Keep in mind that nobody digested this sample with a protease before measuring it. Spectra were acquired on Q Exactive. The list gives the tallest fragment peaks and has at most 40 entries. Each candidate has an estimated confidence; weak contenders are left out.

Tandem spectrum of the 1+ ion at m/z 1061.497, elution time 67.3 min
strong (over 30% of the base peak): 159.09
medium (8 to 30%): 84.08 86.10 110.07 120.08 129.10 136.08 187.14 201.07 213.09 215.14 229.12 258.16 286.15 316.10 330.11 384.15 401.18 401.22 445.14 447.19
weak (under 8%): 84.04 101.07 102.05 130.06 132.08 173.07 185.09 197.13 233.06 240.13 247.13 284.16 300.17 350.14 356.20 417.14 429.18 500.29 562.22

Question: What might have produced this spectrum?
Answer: TLWVDPCEV (99%)

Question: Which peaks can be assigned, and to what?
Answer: 84.04 = imm E-H2O, 86.10 = imm L/I, 102.05 = imm E, 159.09 = imm W, 173.07 = internal PC-CO, 185.09 = internal DP-CO, 187.14 = a(2), 201.07 = internal PC, 213.09 = internal DP, 215.14 = b(2), 229.12 = y(2)-H2O, 233.06 = internal CE, 247.13 = y(2), 258.16 = internal WV-CO, 286.15 = internal WV, 300.17 = internal LW, 316.10 = internal DPC, 330.11 = internal PCE, 350.14 = y(3), 401.18 = internal WVD, 401.22 = b(3), 429.18 = y(4)-H2O, 445.14 = internal DPCE, 447.19 = y(4), 500.29 = b(4), 562.22 = y(5)

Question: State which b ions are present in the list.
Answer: b2, b3 and b4.

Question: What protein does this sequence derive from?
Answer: Protein BTG3 (BTG3, Q14201), residues 93 to 101.

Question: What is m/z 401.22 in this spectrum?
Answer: The ion b(3) accounts for m/z 401.22: the first 3 residues (TLW), charge 1+.

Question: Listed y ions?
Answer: y2, y3, y4 and y5.